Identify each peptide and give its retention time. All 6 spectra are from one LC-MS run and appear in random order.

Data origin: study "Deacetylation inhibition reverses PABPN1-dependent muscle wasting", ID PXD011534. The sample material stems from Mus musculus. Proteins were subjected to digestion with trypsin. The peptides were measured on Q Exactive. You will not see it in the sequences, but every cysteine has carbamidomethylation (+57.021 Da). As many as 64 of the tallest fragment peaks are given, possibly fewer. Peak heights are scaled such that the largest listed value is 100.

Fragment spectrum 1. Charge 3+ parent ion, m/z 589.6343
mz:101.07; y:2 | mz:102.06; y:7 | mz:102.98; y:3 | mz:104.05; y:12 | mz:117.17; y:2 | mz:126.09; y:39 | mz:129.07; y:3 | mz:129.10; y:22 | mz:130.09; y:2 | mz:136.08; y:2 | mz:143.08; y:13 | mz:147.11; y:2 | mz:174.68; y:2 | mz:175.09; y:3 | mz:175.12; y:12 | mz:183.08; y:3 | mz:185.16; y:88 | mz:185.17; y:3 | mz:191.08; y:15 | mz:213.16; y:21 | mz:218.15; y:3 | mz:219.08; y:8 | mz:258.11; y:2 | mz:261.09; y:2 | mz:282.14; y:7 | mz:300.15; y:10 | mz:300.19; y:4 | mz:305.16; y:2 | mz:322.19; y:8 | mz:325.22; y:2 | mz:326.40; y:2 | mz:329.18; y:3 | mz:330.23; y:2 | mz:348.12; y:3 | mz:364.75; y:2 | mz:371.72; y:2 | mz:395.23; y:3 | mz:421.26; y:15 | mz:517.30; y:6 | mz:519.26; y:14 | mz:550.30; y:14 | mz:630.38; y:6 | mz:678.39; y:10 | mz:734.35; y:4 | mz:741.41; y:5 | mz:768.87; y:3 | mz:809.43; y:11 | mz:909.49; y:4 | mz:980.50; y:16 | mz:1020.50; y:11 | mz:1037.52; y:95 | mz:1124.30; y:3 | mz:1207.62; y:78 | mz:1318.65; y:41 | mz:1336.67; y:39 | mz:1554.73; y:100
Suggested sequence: VISMEK[Acetyl]GGNMKEVFR
Reliability: 0.99
Peak identities:
mz:101.07; y:2; assignment:? | mz:102.06; y:7; assignment:immonium E | mz:102.98; y:3; assignment:? | mz:104.05; y:12; assignment:immonium M | mz:117.17; y:2; assignment:? | mz:126.09; y:39; assignment:immonium K(ac)-NH3 | mz:129.07; y:3; assignment:? | mz:129.10; y:22; assignment:? | mz:130.09; y:2; assignment:? | mz:136.08; y:2; assignment:? | mz:143.08; y:13; assignment:? | mz:147.11; y:2; assignment:? | mz:174.68; y:2; assignment:? | mz:175.09; y:3; assignment:? | mz:175.12; y:12; assignment:y1 | mz:183.08; y:3; assignment:? | mz:185.16; y:88; assignment:a2 | mz:185.17; y:3; assignment:? | mz:191.08; y:15; assignment:internal-SM-CO | mz:213.16; y:21; assignment:b2 | mz:218.15; y:3; assignment:? | mz:219.08; y:8; assignment:internal-SM | mz:258.11; y:2; assignment:? | mz:261.09; y:2; assignment:internal-ME | mz:282.14; y:7; assignment:internal-EK[Acetyl]-H2O | mz:300.15; y:10; assignment:internal-EK[Acetyl] | mz:300.19; y:4; assignment:b3 | mz:305.16; y:2; assignment:y2-NH3 | mz:322.19; y:8; assignment:y2 | mz:325.22; y:2; assignment:? | mz:326.40; y:2; assignment:? | mz:329.18; y:3; assignment:? | mz:330.23; y:2; assignment:? | mz:348.12; y:3; assignment:internal-SME | mz:364.75; y:2; assignment:? | mz:371.72; y:2; assignment:? | mz:395.23; y:3; assignment:? | mz:421.26; y:15; assignment:y3 | mz:517.30; y:6; assignment:? | mz:519.26; y:14; assignment:y9(2+) | mz:550.30; y:14; assignment:y4 | mz:630.38; y:6; assignment:? | mz:678.39; y:10; assignment:y5 | mz:734.35; y:4; assignment:y12(2+) | mz:741.41; y:5; assignment:? | mz:768.87; y:3; assignment:y13-H2O(2+) | mz:809.43; y:11; assignment:y6 | mz:909.49; y:4; assignment:? | mz:980.50; y:16; assignment:y8 | mz:1020.50; y:11; assignment:y9-NH3 | mz:1037.52; y:95; assignment:y9 | mz:1124.30; y:3; assignment:? | mz:1207.62; y:78; assignment:y10 | mz:1318.65; y:41; assignment:y11-H2O | mz:1336.67; y:39; assignment:y11 | mz:1554.73; y:100; assignment:y13
RT (min): 56.0

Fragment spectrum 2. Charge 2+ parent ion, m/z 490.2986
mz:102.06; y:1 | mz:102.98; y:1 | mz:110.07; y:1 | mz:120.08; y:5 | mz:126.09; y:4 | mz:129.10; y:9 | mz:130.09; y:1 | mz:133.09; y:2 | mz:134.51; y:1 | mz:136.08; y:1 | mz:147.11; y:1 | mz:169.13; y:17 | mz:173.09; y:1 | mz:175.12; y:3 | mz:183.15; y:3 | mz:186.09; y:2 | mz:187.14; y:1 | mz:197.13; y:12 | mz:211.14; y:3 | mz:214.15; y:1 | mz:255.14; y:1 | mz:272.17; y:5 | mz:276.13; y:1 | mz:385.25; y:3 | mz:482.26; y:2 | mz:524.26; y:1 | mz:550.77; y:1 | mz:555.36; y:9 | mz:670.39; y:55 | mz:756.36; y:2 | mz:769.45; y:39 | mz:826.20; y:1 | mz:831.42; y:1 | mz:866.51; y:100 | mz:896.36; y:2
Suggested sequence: IPVDK[Acetyl]LPR
Reliability: 0.99
Peak identities:
mz:102.06; y:1; assignment:? | mz:102.98; y:1; assignment:? | mz:110.07; y:1; assignment:? | mz:120.08; y:5; assignment:? | mz:126.09; y:4; assignment:immonium K(ac)-NH3 | mz:129.10; y:9; assignment:? | mz:130.09; y:1; assignment:? | mz:133.09; y:2; assignment:? | mz:134.51; y:1; assignment:? | mz:136.08; y:1; assignment:? | mz:147.11; y:1; assignment:? | mz:169.13; y:17; assignment:internal-PV-CO | mz:173.09; y:1; assignment:? | mz:175.12; y:3; assignment:y1 | mz:183.15; y:3; assignment:a2 | mz:186.09; y:2; assignment:? | mz:187.14; y:1; assignment:? | mz:197.13; y:12; assignment:internal-PV | mz:211.14; y:3; assignment:b2 | mz:214.15; y:1; assignment:? | mz:255.14; y:1; assignment:y2-NH3 | mz:272.17; y:5; assignment:y2 | mz:276.13; y:1; assignment:? | mz:385.25; y:3; assignment:y3 | mz:482.26; y:2; assignment:internal-PVDK[Acetyl] | mz:524.26; y:1; assignment:? | mz:550.77; y:1; assignment:? | mz:555.36; y:9; assignment:y4 | mz:670.39; y:55; assignment:y5 | mz:756.36; y:2; assignment:? | mz:769.45; y:39; assignment:y6 | mz:826.20; y:1; assignment:? | mz:831.42; y:1; assignment:? | mz:866.51; y:100; assignment:y7 | mz:896.36; y:2; assignment:?
RT (min): 43.9

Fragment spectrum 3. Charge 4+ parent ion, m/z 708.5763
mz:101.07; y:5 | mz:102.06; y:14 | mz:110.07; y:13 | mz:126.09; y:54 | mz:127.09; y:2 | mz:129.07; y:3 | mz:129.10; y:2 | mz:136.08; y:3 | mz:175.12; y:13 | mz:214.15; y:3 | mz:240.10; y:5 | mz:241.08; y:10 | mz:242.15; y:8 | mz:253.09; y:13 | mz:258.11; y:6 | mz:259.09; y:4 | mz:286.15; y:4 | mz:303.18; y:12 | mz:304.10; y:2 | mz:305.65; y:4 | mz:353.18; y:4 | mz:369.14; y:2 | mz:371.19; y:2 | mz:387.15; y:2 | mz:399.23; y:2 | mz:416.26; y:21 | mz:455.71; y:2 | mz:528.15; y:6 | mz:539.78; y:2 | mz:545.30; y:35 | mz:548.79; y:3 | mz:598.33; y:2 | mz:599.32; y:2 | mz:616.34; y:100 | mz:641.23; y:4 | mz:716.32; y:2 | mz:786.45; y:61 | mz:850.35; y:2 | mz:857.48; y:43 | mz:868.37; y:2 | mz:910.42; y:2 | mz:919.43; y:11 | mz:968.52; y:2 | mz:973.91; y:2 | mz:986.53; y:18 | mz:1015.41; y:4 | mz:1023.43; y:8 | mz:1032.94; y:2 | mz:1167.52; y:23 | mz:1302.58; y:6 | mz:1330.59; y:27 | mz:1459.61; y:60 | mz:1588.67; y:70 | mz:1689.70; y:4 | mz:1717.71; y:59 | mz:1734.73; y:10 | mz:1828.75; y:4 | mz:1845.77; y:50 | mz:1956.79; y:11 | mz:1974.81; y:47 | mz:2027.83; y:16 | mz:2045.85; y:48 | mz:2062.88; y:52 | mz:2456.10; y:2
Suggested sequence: HDCDLLREQYEEEQEAK[Acetyl]AELQR
Reliability: 0.99
Peak identities:
mz:101.07; y:5; assignment:immonium Q | mz:102.06; y:14; assignment:immonium E | mz:110.07; y:13; assignment:immonium H | mz:126.09; y:54; assignment:immonium K(ac)-NH3 | mz:127.09; y:2; assignment:? | mz:129.07; y:3; assignment:? | mz:129.10; y:2; assignment:? | mz:136.08; y:3; assignment:immonium Y | mz:175.12; y:13; assignment:y1 | mz:214.15; y:3; assignment:internal-AK[Acetyl]-CO | mz:240.10; y:5; assignment:internal-EQ-H2O | mz:241.08; y:10; assignment:internal-EE-H2O | mz:242.15; y:8; assignment:internal-AK[Acetyl] | mz:253.09; y:13; assignment:b2 | mz:258.11; y:6; assignment:internal-EQ | mz:259.09; y:4; assignment:internal-EE | mz:286.15; y:4; assignment:y2-NH3 | mz:303.18; y:12; assignment:y2 | mz:304.10; y:2; assignment:? | mz:305.65; y:4; assignment:? | mz:353.18; y:4; assignment:internal-EAK[Acetyl]-H2O | mz:369.14; y:2; assignment:internal-EEQ-H2O | mz:371.19; y:2; assignment:internal-EAK[Acetyl] | mz:387.15; y:2; assignment:internal-EEQ | mz:399.23; y:2; assignment:y3-NH3 | mz:416.26; y:21; assignment:y3 | mz:455.71; y:2; assignment:b7(2+) | mz:528.15; y:6; assignment:b4 | mz:539.78; y:2; assignment:? | mz:545.30; y:35; assignment:y4 | mz:548.79; y:3; assignment:y9-H2O(2+) | mz:598.33; y:2; assignment:y5-H2O | mz:599.32; y:2; assignment:y5-NH3 | mz:616.34; y:100; assignment:y5 | mz:641.23; y:4; assignment:b5 | mz:716.32; y:2; assignment:? | mz:786.45; y:61; assignment:y6 | mz:850.35; y:2; assignment:b13-H2O(2+) | mz:857.48; y:43; assignment:y7 | mz:868.37; y:2; assignment:? | mz:910.42; y:2; assignment:b7 | mz:919.43; y:11; assignment:? | mz:968.52; y:2; assignment:y8-H2O | mz:973.91; y:2; assignment:? | mz:986.53; y:18; assignment:y8 | mz:1015.41; y:4; assignment:? | mz:1023.43; y:8; assignment:b16(2+) | mz:1032.94; y:2; assignment:? | mz:1167.52; y:23; assignment:b9 | mz:1302.58; y:6; assignment:a10 | mz:1330.59; y:27; assignment:b10 | mz:1459.61; y:60; assignment:? | mz:1588.67; y:70; assignment:b12 | mz:1689.70; y:4; assignment:a13 | mz:1717.71; y:59; assignment:b13 | mz:1734.73; y:10; assignment:? | mz:1828.75; y:4; assignment:b14-NH3 | mz:1845.77; y:50; assignment:b14 | mz:1956.79; y:11; assignment:b15-H2O | mz:1974.81; y:47; assignment:b15 | mz:2027.83; y:16; assignment:b16-H2O | mz:2045.85; y:48; assignment:b16 | mz:2062.88; y:52; assignment:? | mz:2456.10; y:2; assignment:?
RT (min): 62.4

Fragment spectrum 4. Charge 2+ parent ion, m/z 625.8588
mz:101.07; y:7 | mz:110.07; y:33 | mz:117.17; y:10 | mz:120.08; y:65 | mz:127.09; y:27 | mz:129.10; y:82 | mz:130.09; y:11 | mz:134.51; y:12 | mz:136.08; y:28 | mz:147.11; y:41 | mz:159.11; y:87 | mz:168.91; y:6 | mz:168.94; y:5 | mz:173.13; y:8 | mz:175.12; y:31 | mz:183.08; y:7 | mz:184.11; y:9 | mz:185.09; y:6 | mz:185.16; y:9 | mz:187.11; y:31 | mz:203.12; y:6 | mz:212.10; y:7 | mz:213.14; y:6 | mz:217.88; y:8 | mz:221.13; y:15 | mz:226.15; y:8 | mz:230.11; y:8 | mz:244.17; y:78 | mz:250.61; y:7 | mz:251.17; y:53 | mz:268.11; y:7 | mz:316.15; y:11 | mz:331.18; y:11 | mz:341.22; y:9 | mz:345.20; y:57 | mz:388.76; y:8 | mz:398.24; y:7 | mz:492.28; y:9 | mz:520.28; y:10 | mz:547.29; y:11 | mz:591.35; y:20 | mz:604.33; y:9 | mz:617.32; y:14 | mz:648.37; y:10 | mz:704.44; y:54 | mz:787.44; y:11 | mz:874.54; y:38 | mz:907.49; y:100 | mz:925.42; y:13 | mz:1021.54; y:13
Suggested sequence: AGTFK[Acetyl]LVFTPK
Reliability: 0.99
Peak identities:
mz:101.07; y:7; assignment:a2 | mz:110.07; y:33; assignment:? | mz:117.17; y:10; assignment:? | mz:120.08; y:65; assignment:immonium F | mz:127.09; y:27; assignment:? | mz:129.10; y:82; assignment:y1-H2O | mz:130.09; y:11; assignment:y1-NH3 | mz:134.51; y:12; assignment:? | mz:136.08; y:28; assignment:? | mz:147.11; y:41; assignment:y1 | mz:159.11; y:87; assignment:? | mz:168.91; y:6; assignment:? | mz:168.94; y:5; assignment:? | mz:173.13; y:8; assignment:? | mz:175.12; y:31; assignment:? | mz:183.08; y:7; assignment:? | mz:184.11; y:9; assignment:? | mz:185.09; y:6; assignment:? | mz:185.16; y:9; assignment:? | mz:187.11; y:31; assignment:? | mz:203.12; y:6; assignment:? | mz:212.10; y:7; assignment:b3-H2O | mz:213.14; y:6; assignment:? | mz:217.88; y:8; assignment:? | mz:221.13; y:15; assignment:? | mz:226.15; y:8; assignment:y2-H2O | mz:230.11; y:8; assignment:b3 | mz:244.17; y:78; assignment:y2 | mz:250.61; y:7; assignment:? | mz:251.17; y:53; assignment:? | mz:268.11; y:7; assignment:? | mz:316.15; y:11; assignment:? | mz:331.18; y:11; assignment:? | mz:341.22; y:9; assignment:? | mz:345.20; y:57; assignment:? | mz:388.76; y:8; assignment:? | mz:398.24; y:7; assignment:? | mz:492.28; y:9; assignment:y4 | mz:520.28; y:10; assignment:? | mz:547.29; y:11; assignment:b5 | mz:591.35; y:20; assignment:y5 | mz:604.33; y:9; assignment:? | mz:617.32; y:14; assignment:? | mz:648.37; y:10; assignment:? | mz:704.44; y:54; assignment:y6 | mz:787.44; y:11; assignment:? | mz:874.54; y:38; assignment:y7 | mz:907.49; y:100; assignment:? | mz:925.42; y:13; assignment:? | mz:1021.54; y:13; assignment:?
RT (min): 57.9

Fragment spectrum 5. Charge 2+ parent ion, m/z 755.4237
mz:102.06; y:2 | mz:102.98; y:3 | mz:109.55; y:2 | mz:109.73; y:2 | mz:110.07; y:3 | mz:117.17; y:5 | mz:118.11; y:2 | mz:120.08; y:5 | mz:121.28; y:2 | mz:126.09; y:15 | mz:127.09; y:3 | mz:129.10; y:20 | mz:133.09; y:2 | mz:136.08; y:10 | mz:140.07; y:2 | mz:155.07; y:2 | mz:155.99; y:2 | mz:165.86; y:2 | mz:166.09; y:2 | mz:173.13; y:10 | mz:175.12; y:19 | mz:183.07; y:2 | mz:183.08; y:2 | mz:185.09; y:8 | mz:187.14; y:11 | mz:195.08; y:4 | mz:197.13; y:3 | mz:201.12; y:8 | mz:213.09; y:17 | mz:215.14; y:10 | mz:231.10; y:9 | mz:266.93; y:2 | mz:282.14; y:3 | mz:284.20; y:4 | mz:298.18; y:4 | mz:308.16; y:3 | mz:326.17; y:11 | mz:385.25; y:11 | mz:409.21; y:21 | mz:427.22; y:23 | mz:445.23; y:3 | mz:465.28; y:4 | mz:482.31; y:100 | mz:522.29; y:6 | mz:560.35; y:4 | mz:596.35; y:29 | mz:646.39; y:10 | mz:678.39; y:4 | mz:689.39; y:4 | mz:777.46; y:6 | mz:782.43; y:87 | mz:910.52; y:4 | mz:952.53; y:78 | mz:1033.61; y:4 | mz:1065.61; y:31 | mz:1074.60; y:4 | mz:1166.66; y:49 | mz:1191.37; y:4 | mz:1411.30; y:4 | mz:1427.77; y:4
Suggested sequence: ETITLK[Acetyl]WNPPLR
Reliability: 0.99
Peak identities:
mz:102.06; y:2; assignment:a1 | mz:102.98; y:3; assignment:? | mz:109.55; y:2; assignment:? | mz:109.73; y:2; assignment:? | mz:110.07; y:3; assignment:? | mz:117.17; y:5; assignment:? | mz:118.11; y:2; assignment:? | mz:120.08; y:5; assignment:? | mz:121.28; y:2; assignment:? | mz:126.09; y:15; assignment:immonium K(ac)-NH3 | mz:127.09; y:3; assignment:? | mz:129.10; y:20; assignment:? | mz:133.09; y:2; assignment:? | mz:136.08; y:10; assignment:? | mz:140.07; y:2; assignment:? | mz:155.07; y:2; assignment:? | mz:155.99; y:2; assignment:? | mz:165.86; y:2; assignment:? | mz:166.09; y:2; assignment:? | mz:173.13; y:10; assignment:? | mz:175.12; y:19; assignment:y1 | mz:183.07; y:2; assignment:? | mz:183.08; y:2; assignment:? | mz:185.09; y:8; assignment:? | mz:187.14; y:11; assignment:internal-TI-CO | mz:195.08; y:4; assignment:? | mz:197.13; y:3; assignment:internal-TI-H2O | mz:201.12; y:8; assignment:? | mz:213.09; y:17; assignment:b2-H2O | mz:215.14; y:10; assignment:internal-TI | mz:231.10; y:9; assignment:b2 | mz:266.93; y:2; assignment:? | mz:282.14; y:3; assignment:? | mz:284.20; y:4; assignment:internal-LK[Acetyl] | mz:298.18; y:4; assignment:? | mz:308.16; y:3; assignment:? | mz:326.17; y:11; assignment:b3-H2O | mz:385.25; y:11; assignment:y3 | mz:409.21; y:21; assignment:? | mz:427.22; y:23; assignment:b4-H2O | mz:445.23; y:3; assignment:b4 | mz:465.28; y:4; assignment:y4-NH3 | mz:482.31; y:100; assignment:y4 | mz:522.29; y:6; assignment:? | mz:560.35; y:4; assignment:? | mz:596.35; y:29; assignment:y5 | mz:646.39; y:10; assignment:? | mz:678.39; y:4; assignment:? | mz:689.39; y:4; assignment:? | mz:777.46; y:6; assignment:? | mz:782.43; y:87; assignment:y6 | mz:910.52; y:4; assignment:? | mz:952.53; y:78; assignment:y7 | mz:1033.61; y:4; assignment:? | mz:1065.61; y:31; assignment:y8 | mz:1074.60; y:4; assignment:? | mz:1166.66; y:49; assignment:y9 | mz:1191.37; y:4; assignment:? | mz:1411.30; y:4; assignment:? | mz:1427.77; y:4; assignment:?
RT (min): 58.4

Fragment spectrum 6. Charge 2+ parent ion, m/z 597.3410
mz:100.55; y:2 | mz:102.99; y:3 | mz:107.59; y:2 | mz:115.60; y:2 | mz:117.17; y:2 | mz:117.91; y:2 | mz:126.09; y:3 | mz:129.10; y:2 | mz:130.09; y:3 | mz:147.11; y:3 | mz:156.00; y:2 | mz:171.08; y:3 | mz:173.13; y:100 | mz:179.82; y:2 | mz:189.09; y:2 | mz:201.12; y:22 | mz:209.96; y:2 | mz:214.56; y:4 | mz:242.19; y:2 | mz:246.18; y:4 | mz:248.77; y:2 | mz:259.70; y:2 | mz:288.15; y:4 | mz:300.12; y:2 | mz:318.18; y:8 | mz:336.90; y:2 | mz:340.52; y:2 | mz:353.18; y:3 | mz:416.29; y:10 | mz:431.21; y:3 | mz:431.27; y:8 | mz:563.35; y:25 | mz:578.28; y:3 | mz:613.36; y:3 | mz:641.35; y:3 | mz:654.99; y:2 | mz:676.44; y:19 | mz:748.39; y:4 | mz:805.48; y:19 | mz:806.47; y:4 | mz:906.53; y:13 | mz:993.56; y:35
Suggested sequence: SLSTELFK[Acetyl]VK
Reliability: 0.99
Peak identities:
mz:100.55; y:2; assignment:? | mz:102.99; y:3; assignment:? | mz:107.59; y:2; assignment:? | mz:115.60; y:2; assignment:? | mz:117.17; y:2; assignment:? | mz:117.91; y:2; assignment:? | mz:126.09; y:3; assignment:immonium K(ac)-NH3 | mz:129.10; y:2; assignment:y1-H2O | mz:130.09; y:3; assignment:y1-NH3 | mz:147.11; y:3; assignment:y1 | mz:156.00; y:2; assignment:? | mz:171.08; y:3; assignment:internal-ST-H2O | mz:173.13; y:100; assignment:a2 | mz:179.82; y:2; assignment:? | mz:189.09; y:2; assignment:internal-ST | mz:201.12; y:22; assignment:b2 | mz:209.96; y:2; assignment:? | mz:214.56; y:4; assignment:? | mz:242.19; y:2; assignment:? | mz:246.18; y:4; assignment:y2 | mz:248.77; y:2; assignment:? | mz:259.70; y:2; assignment:? | mz:288.15; y:4; assignment:b3 | mz:300.12; y:2; assignment:? | mz:318.18; y:8; assignment:internal-FK[Acetyl] | mz:336.90; y:2; assignment:? | mz:340.52; y:2; assignment:? | mz:353.18; y:3; assignment:? | mz:416.29; y:10; assignment:y3 | mz:431.21; y:3; assignment:internal-LSTE | mz:431.27; y:8; assignment:internal-LFK[Acetyl] | mz:563.35; y:25; assignment:y4 | mz:578.28; y:3; assignment:? | mz:613.36; y:3; assignment:? | mz:641.35; y:3; assignment:? | mz:654.99; y:2; assignment:? | mz:676.44; y:19; assignment:y5 | mz:748.39; y:4; assignment:? | mz:805.48; y:19; assignment:y6 | mz:806.47; y:4; assignment:? | mz:906.53; y:13; assignment:y7 | mz:993.56; y:35; assignment:y8
RT (min): 54.2